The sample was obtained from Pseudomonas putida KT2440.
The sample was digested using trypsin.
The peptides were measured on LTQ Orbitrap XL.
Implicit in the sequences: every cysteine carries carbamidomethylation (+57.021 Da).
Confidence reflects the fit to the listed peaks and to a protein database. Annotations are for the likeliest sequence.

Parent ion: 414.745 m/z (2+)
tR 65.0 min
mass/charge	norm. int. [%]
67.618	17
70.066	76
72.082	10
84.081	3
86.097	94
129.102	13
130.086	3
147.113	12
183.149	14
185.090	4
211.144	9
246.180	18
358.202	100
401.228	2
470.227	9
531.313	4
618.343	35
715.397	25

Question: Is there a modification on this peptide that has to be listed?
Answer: No, nothing to report.

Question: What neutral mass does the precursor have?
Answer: By the relation M = (m/z − 1.00728) × 2, M is 827.475 Da.

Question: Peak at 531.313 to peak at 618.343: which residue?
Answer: Gap of 87.030 observed, consistent with residue mass 87.032 for serine (S).

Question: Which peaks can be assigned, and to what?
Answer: 147.11 [y1], 246.18 [y2], 531.31 [y5], 618.34 [y6], 715.40 [y7], 358.20 [y7^2+], 211.14 [b2], 129.10 [y1-H2O], 130.09 [y1-NH3], 183.15 [a2], 185.09 [int PS], 470.23 [int PSGVE], 70.07 [Imm-P], 72.08 [Imm-V], 84.08 [Imm-K-NH3], 86.10 [Imm-L/I]

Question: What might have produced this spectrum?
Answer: LPSGVEVK
Posterior probability: 99%
Other candidates: none close

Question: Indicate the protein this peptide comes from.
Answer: Large ribosomal subunit protein uL6 (rplF, Q88QM0), residues 11 to 18.

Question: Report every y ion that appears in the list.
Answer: y1, y2, y5, y6 and y7.

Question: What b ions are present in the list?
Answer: b2.

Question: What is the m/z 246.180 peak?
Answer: The peak at m/z 246.180 belongs to y2, i.e. the last 2 residues (VK), charge 1+.